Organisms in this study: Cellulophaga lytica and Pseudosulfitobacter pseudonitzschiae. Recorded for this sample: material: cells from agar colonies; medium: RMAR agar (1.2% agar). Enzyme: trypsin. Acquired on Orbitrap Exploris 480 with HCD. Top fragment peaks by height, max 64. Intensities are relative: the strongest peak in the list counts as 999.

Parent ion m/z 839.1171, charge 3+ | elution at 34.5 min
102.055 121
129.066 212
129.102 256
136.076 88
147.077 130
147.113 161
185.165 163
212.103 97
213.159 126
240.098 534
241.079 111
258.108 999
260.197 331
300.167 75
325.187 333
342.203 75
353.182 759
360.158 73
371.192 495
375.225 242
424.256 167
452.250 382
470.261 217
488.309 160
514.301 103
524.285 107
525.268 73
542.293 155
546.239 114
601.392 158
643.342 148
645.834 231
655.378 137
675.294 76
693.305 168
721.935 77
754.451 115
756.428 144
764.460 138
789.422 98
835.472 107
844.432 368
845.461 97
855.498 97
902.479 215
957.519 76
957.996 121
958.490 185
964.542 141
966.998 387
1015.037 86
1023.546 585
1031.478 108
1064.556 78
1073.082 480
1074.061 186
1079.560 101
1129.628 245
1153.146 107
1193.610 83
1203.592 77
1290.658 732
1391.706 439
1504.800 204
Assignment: EQIVIENGKITPNDEAYLIDLK
Estimated confidence: firm
Elemental formula: C112H183N27O38; Mass error: +3.1 ppm; Matched intensity: 74%; From protein: Na(+)-translocating NADH-quinone reductase subunit C (nqrC, F0RB63); Species: Cellulophaga lytica; Measured neutral mass: 2514.329 Da; Order not shown by the fragments: E1-Q2, G8-K9, E15-A16
Peak assignments: y1 at 147.113, y2 at 260.197, y3 at 375.225, y4 at 488.309, y5 at 601.392, y6 at 764.460, y8 at 964.542, y9 at 1079.560, y10 at 1193.610, y11 at 1290.658, y11^2 at 645.834, y12 at 1391.706, y13 at 1504.800, y15^2 at 845.461, y16^2 at 902.479, y17^2 at 966.998, y18^2 at 1023.546, y19^2 at 1073.082, y20^2 at 1129.628, b2 at 258.108, b3 at 371.192, b4 at 470.261, y1-H2O at 129.102, y17-H2O^2 at 957.996, y17-NH3^2 at 958.490, y18-NH3^2 at 1015.037, y19-NH3^2 at 1064.556, b2-H2O at 240.098, b2-NH3 at 241.079, b3-H2O at 353.182, b4-H2O at 452.250, a1 at 102.055, int. IV-CO at 185.165, int. PN at 212.103, int. IV at 213.159, int. NGK at 300.167, int. VIE at 342.203, immonium Y at 136.076